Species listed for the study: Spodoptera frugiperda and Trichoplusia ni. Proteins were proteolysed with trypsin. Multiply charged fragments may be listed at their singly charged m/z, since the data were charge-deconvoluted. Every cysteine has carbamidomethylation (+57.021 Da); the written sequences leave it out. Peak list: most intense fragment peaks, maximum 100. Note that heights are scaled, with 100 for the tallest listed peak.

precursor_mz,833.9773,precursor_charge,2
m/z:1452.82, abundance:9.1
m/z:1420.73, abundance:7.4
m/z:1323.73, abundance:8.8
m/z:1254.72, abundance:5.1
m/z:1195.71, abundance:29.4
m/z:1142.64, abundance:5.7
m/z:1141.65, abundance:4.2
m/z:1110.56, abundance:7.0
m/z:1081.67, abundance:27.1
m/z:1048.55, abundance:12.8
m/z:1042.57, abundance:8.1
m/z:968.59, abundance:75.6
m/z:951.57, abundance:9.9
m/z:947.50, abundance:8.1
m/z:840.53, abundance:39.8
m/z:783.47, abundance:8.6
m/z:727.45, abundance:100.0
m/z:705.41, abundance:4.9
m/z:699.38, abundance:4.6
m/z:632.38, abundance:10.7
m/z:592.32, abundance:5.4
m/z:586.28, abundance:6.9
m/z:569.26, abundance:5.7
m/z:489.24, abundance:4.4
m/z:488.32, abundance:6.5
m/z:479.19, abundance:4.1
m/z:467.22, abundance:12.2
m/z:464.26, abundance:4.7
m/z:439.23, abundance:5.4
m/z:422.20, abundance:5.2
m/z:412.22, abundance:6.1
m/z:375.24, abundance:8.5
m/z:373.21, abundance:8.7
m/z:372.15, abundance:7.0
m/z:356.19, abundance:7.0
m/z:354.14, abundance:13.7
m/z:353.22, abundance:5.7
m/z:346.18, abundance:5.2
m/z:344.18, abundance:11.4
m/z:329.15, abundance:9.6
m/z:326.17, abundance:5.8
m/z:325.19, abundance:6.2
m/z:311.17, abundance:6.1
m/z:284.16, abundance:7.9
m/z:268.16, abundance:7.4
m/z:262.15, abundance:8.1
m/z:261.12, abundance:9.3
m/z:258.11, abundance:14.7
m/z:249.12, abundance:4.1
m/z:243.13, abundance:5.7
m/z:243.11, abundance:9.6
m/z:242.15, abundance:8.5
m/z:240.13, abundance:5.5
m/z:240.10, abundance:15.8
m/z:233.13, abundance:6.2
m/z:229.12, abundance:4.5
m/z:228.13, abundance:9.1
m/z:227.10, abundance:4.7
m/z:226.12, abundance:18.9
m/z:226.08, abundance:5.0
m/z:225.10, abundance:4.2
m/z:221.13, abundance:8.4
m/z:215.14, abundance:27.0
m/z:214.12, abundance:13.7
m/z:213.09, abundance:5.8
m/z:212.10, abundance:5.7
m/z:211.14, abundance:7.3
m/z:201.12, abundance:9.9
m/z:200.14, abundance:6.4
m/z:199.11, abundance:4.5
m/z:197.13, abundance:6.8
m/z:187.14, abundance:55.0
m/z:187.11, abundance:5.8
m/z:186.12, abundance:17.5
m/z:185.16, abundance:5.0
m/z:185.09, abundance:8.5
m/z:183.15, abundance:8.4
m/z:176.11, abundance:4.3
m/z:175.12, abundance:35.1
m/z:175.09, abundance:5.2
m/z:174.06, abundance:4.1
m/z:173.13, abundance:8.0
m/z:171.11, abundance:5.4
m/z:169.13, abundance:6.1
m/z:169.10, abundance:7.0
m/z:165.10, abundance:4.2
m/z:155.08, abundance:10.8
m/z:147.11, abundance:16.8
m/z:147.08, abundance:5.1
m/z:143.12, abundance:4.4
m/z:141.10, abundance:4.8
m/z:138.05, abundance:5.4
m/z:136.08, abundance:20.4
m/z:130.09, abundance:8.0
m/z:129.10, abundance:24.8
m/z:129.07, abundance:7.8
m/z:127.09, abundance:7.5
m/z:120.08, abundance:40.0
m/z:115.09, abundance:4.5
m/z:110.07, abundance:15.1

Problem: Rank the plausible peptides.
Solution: TIEQNIQLPAALLSR
Match confidence: 99%

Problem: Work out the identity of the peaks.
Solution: 141.10 int(PA-CO); 169.10 int(PA); 173.13 int(LS-CO); 175.12 y1; 183.15 int(LP-CO); 187.14 a2; 197.13 b2-H2O; 200.14 int(NI-CO); 201.12 int(LS); 211.14 int(LP); 215.14 b2; 228.13 int(NI); 240.10 int(EQ-H2O); 240.13 int(PAA); 242.15 int(IQ); 243.11 int(QN); 243.13 int(IE); 258.11 int(EQ); 262.15 y2; 326.17 b3-H2O; 344.18 b3; 353.22 int(LPAA); 354.14 int(EQN-H2O); 356.19 int(QNI); 372.15 int(EQN); 375.24 y3; 488.32 y4; 569.26 b5-NH3; 586.28 b5; 727.45 y7; 840.53 y8; 951.57 y9-NH3; 968.59 y9; 1081.67 y10; 1195.71 y11; 1452.82 y13